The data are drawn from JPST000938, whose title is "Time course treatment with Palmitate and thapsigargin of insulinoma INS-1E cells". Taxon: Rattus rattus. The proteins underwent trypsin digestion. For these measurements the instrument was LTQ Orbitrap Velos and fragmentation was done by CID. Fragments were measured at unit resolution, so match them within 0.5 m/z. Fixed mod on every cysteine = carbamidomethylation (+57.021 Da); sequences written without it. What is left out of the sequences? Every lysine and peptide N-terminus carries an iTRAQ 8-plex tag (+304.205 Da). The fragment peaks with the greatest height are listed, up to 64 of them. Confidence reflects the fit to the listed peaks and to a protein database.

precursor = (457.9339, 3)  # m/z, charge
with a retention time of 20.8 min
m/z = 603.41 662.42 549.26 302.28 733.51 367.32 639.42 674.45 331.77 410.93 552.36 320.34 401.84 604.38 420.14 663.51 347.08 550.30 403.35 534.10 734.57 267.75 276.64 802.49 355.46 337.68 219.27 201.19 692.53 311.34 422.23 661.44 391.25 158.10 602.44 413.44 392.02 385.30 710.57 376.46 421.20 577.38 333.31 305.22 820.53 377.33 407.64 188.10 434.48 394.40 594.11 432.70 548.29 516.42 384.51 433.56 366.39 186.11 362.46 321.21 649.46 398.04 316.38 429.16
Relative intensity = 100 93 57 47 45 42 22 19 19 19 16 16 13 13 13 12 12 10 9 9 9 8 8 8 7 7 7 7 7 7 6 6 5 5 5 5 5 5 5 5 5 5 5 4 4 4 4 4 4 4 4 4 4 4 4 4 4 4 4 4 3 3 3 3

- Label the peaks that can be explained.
  662.42: b3, 549.26: b2, 733.51: b4, 367.32: b4²⁺, 639.42: y3, 331.77: b3²⁺, 410.93: b5²⁺, 552.36: y2, 320.34: y3²⁺, 401.84: b5-H2O²⁺, 420.14: b1, 663.51: b3 13C, 550.30: b2 13C, 403.35: y5-H2O²⁺, 734.57: b4 13C, 710.57: y4, 421.20: b1 13C, 820.53: b5

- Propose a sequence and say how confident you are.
  DELASTK
Assignment confidence: 0.95

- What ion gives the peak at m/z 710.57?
  m/z 710.57 is due to y4, that is, the last 4 residues (ASTK), charge 1+.

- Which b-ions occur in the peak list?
  b1, b2, b3, b4 and b5.